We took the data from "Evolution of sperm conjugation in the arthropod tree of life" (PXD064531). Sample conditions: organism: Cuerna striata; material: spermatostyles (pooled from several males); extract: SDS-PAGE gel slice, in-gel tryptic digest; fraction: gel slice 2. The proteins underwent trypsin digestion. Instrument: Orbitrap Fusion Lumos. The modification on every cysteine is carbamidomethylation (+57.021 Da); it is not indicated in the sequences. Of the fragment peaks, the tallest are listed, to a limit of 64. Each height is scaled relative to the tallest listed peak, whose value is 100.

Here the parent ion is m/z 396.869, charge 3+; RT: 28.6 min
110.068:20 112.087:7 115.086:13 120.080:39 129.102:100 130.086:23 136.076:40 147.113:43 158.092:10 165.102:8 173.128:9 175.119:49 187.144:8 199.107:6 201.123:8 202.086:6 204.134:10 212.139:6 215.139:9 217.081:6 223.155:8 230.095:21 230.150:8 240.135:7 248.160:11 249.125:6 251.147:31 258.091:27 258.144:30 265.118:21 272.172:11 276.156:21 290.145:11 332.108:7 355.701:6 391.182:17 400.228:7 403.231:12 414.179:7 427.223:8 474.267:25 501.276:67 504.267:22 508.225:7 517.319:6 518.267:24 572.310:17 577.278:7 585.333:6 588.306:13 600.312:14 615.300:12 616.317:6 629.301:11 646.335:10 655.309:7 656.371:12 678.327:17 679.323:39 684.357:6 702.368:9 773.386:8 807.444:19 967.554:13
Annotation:
147.113,y1 +K
276.156,y2 +E
391.182,y3 +D
504.267,y4 +I
702.368,y6 +PT
230.150,b2 +TK
129.102,y1-H2O
130.086,y1-NH3
258.144,y2-H2O
684.357,y6-H2O
212.139,b2-H2O
Peptide candidates:
1. TKPCPTIDEK [very high]
Elemental formula: C50H85N13O18S | Calculated mass: 1187.5856 Da | Bond coverage: 6 of 9 | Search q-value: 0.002 | Source protein: Sperm microtubule inner protein 1 C-terminal domain-containing protein (g.10723, A0A1B6GT02) | Measured neutral mass: 1187.585 Da | Order taken from the database: T1-K2, P3-C4, P5-T6